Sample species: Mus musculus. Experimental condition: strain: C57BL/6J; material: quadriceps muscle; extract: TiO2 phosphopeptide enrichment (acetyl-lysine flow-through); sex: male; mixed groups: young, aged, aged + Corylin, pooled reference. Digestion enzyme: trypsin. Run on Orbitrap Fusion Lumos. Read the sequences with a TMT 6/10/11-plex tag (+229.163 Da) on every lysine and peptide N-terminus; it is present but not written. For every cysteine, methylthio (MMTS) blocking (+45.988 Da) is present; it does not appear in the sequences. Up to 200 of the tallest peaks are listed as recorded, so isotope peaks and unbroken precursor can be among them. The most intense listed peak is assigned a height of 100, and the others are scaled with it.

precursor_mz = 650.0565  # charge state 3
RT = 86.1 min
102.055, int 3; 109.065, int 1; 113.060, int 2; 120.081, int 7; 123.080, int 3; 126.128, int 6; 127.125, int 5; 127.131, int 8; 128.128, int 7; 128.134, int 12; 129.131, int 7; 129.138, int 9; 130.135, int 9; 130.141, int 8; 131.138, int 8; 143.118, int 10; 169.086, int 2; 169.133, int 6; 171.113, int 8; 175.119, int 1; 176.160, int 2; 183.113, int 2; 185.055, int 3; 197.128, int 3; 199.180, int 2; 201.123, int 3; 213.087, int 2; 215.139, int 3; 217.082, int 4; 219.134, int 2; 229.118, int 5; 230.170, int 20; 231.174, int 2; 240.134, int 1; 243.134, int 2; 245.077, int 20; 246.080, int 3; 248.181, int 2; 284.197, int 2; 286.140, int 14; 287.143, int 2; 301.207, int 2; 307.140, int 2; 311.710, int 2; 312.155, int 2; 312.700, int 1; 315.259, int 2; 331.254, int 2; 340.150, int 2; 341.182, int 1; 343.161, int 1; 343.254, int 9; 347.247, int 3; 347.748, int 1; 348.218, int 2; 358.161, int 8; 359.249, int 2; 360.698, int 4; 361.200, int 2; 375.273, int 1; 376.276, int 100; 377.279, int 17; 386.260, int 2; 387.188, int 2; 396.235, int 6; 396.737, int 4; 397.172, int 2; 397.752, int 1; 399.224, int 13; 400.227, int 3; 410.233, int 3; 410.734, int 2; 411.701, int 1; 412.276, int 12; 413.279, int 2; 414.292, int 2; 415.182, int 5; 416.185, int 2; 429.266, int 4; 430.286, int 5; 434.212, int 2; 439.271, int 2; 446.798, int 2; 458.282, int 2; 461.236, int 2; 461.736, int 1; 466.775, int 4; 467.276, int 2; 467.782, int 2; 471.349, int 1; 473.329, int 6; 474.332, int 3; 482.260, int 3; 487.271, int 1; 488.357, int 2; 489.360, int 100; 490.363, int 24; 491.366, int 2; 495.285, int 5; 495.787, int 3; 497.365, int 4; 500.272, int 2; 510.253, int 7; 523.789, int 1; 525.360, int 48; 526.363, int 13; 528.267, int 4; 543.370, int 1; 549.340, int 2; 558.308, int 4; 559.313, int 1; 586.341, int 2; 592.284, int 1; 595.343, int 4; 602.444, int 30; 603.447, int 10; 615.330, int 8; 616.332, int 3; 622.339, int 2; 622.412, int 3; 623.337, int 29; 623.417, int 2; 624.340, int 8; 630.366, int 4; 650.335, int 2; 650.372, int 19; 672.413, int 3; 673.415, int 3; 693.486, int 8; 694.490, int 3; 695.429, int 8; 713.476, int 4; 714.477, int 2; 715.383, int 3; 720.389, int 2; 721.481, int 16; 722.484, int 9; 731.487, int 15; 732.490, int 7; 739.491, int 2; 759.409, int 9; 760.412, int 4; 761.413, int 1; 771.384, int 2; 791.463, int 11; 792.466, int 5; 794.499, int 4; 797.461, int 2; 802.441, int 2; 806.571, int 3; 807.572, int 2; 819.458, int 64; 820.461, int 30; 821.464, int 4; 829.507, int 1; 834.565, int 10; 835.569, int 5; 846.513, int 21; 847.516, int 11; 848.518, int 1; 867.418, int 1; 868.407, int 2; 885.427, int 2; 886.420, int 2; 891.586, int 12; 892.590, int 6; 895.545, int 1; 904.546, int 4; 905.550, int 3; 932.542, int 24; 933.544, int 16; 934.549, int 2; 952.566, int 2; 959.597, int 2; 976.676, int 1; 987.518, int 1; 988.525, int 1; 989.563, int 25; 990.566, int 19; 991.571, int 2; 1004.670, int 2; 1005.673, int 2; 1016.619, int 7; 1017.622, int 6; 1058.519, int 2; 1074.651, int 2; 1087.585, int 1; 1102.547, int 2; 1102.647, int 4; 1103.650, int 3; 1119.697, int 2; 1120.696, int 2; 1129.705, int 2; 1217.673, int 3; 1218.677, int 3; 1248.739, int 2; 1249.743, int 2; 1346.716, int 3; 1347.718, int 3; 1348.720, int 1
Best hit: IS[+79.9663]LPVIGLDELLK (99%)
Mods: phosphorylation on S2
Elemental formula: C82[13C]8H157N16[15N]2O26P
Monoisotopic mass: 1947.1463 Da
Stretches of unproven order: none
Peak assignments:
376.276	y1+
489.360	y2+
602.444	y3+
731.487	y4+
846.513	y5+
959.597	y6+
1016.619	y7+
1129.705	y8+
343.254	b1+
510.253	b2+
623.337	b3+
720.389	b4+
819.458	b5+
932.542	b6+
989.563	b7+
1102.647	b8+
1217.673	b9+
1346.716	b10+
359.249	y1-NH3+
471.349	y2-H2O+
713.476	y4-H2O+
412.276	b2-H3PO4+
525.360	b3-H3PO4+
622.412	b4-H3PO4+
721.481	b5-H3PO4+
834.565	b6-H3PO4+
891.586	b7-H3PO4+
1004.670	b8-H3PO4+
1119.697	b9-H3PO4+
1248.739	b10-H3PO4+
315.259	a1+
482.260	a2+
595.343	a3+
791.463	a5+
904.546	a6+
1074.651	a8+
143.118	IG-CO internal
169.133	PV-CO internal
171.113	IG internal
197.128	PV internal
201.123	LD-CO internal
215.139	EL-CO internal
217.082	DE-CO internal
229.118	LD internal
243.134	EL internal
245.077	DE internal
284.197	IGL internal
286.140	GLD internal
340.150	LDE-H2O internal
358.161	LDE internal
399.224	IGLD internal
415.182	GLDE internal
102.055	imm(E)
230.170	cleaved tag
126.128	reporter
127.125	reporter
127.131	reporter
128.128	reporter
128.134	reporter
129.131	reporter
129.138	reporter
130.135	reporter
130.141	reporter
131.138	reporter
231.174	cleaved tag 13C
246.080	DE internal 13C
287.143	GLD internal 13C
377.279	y1+ 13C
400.227	IGLD internal 13C
413.279	b2-H3PO4+ 13C
416.185	GLDE internal 13C
490.363	y2+ 13C
491.366	y2+ 13C2
526.363	b3-H3PO4+ 13C
603.447	y3+ 13C
623.417	b4-H3PO4+ 13C
624.340	b3+ 13C
714.477	y4-H2O+ 13C
722.484	b5-H3PO4+ 13C
732.490	y4+ 13C
792.466	a5+ 13C
820.461	b5+ 13C
821.464	b5+ 13C2
835.569	b6-H3PO4+ 13C
847.516	y5+ 13C
848.518	y5+ 13C2
892.590	b7-H3PO4+ 13C
905.550	a6+ 13C
933.544	b6+ 13C
934.549	b6+ 13C2
990.566	b7+ 13C
991.571	b7+ 13C2
1005.673	b8-H3PO4+ 13C
1017.622	y7+ 13C
1103.650	b8+ 13C
1120.696	b9-H3PO4+ 13C
1218.677	b9+ 13C
1249.743	b10-H3PO4+ 13C
1347.718	b10+ 13C
1348.720	b10+ 13C2